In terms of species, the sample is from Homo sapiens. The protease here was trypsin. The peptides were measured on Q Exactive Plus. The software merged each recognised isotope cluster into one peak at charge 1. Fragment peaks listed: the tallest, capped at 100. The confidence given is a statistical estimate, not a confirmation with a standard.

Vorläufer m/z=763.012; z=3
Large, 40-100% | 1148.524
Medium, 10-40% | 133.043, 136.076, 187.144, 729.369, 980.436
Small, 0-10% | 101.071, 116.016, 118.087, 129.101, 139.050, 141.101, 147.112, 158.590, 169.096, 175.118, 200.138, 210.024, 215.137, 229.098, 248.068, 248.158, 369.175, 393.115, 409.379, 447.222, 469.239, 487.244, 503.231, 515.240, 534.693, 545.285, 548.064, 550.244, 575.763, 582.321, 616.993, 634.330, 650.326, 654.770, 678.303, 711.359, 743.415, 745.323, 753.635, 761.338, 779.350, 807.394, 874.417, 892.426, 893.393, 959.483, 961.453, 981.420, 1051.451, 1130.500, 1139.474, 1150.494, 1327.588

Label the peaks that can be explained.
147.112 = y1 +K, 248.158 = y2 +T, 779.350 = y6, 893.393 = y7 +N, 980.436 = y8 +S, 1051.451 = y9 +A, 1148.524 = y10 +P, 654.770 = y11^2+ +C[+57.0215], 215.137 = b2 +TI, 487.244 = b5 +QGS, 729.369 = b7 +IE, 892.426 = b8 +Y, 1139.474 = b10 +SC[+57.0215], 129.101 = y1-H2O, 761.338 = y6-H2O, 1130.500 = y10-H2O, 469.239 = b5-H2O, 582.321 = b6-H2O, 711.359 = b7-H2O, 874.417 = b8-H2O, 961.453 = b9-H2O, 187.144 = a2, 141.101 = int. PA-CO, 169.096 = int. PA, 248.068 = int. SC[+57.0215], 101.071 = imm. Q, 133.043 = imm. C(cam), 136.076 = imm. Y

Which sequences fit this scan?
- TIQGSIEYSC[+57.0215]PASNEC[+57.0215]EITK (99%)